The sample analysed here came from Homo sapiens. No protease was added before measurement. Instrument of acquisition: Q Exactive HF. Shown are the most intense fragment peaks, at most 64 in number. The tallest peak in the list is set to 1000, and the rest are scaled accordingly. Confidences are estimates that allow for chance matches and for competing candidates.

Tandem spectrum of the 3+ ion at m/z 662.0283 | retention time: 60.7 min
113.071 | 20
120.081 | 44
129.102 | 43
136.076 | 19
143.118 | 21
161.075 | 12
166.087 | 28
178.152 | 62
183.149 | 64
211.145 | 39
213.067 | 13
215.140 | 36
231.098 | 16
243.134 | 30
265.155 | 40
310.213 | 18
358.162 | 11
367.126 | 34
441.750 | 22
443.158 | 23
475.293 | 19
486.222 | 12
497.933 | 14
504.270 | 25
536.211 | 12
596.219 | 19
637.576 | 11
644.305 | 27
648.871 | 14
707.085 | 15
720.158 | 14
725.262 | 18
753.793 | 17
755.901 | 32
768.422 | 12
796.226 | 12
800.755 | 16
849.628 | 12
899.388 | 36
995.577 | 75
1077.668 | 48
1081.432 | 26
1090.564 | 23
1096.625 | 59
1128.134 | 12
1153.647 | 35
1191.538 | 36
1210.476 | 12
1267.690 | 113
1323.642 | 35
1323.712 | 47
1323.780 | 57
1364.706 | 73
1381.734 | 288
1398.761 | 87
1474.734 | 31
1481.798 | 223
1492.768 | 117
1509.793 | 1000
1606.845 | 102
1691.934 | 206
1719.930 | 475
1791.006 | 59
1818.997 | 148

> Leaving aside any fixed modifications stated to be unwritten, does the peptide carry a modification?
No.

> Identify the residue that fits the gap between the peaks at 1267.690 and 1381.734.
The peaks are 114.044 apart, matching asparagine (N) with residue mass 114.043.

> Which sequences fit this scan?
RRNENLVITGNNQPIVF
Certainty: 0.99

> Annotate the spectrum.
120.081 immonium F; 166.087 y1; 183.149 PI-CO internal; 211.145 PI internal; 215.140 IT internal; 265.155 y2; 310.213 PIV internal; 441.750 b7^2; 475.293 y4; 995.577 b8; 1096.625 b9; 1153.647 b10; 1267.690 b11; 1364.706 b12-NH3; 1381.734 b12; 1481.798 a13; 1492.768 b13-NH3; 1509.793 b13; 1606.845 b14; 1691.934 a15; 1719.930 b15; 1791.006 a16; 1818.997 b16

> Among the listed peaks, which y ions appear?
y1, y2 and y4.

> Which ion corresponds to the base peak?
The signal at m/z 1509.793 is annotated b13: the first 13 residues (RRNENLVITGNNQ), charge 1+.

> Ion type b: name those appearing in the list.
b7, b8, b9, b10, b11, b12, b13, b14, b15 and b16.